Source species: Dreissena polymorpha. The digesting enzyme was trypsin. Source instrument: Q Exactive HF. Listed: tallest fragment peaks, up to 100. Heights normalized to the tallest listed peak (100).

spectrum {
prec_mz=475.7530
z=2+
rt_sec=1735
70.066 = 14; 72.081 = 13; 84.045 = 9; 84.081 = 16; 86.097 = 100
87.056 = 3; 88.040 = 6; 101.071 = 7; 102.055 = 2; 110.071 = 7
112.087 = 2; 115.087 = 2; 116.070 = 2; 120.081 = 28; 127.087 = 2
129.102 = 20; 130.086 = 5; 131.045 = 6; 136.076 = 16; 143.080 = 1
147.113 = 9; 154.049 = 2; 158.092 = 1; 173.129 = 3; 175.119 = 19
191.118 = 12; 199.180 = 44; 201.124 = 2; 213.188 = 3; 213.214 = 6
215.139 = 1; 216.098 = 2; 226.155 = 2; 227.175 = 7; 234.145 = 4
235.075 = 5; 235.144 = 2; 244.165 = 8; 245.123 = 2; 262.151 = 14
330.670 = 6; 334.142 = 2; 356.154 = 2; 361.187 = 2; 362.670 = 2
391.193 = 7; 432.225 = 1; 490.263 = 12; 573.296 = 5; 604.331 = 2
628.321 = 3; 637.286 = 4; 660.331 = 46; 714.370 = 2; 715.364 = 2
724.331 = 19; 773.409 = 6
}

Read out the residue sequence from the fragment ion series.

The precursor's neutral mass is 949.491 Da, given m/z 475.7530 and charge 2+.

Reading from the C-terminal end, the y series starts at water plus a proton (19.018):
y1 175.119: +156.101 = R
y2 262.151: +87.032 = S
y3 391.193: +129.042 = E
y4 490.263: +99.070 = V
y6 724.331: +234.068 = maybe M(+15.99) + S; order not shown
From the last y ion up to MH+: 226.17 = a mass that would fit L/I + L/I

Putting the steps together: <gap 226.17><gap 234.068>VESR. This is not a full sequence.

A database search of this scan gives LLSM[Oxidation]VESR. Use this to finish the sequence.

LL accounts for the 226.17 gap (calc. 226.168).
SM[Oxidation] accounts for the 234.068 gap (calc. 234.067).
Calculated mass 949.490 Da; observed 949.491 Da.

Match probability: 99%
Fragment matches: {"Imm-V": 72.081, "Imm-E-18": 84.045, "Imm-L/I": 86.097, "Imm-E": 102.055, "Imm-R-17": 112.087, "y1-17": 158.092, "internal LS-28": 173.129, "y1": 175.119, "a2": 199.180, "internal LS": 201.124, "b2": 227.175, "internal SM[Oxidation]": 235.075, "y2-17": 245.123, "y2": 262.151, "y6-64^2+": 330.670, "internal SM[Oxidation]V": 334.142, "y6^2+": 362.670, "y3": 391.193, "y4": 490.263, "y5-64": 573.296, "y6-64": 660.331, "y6": 724.331}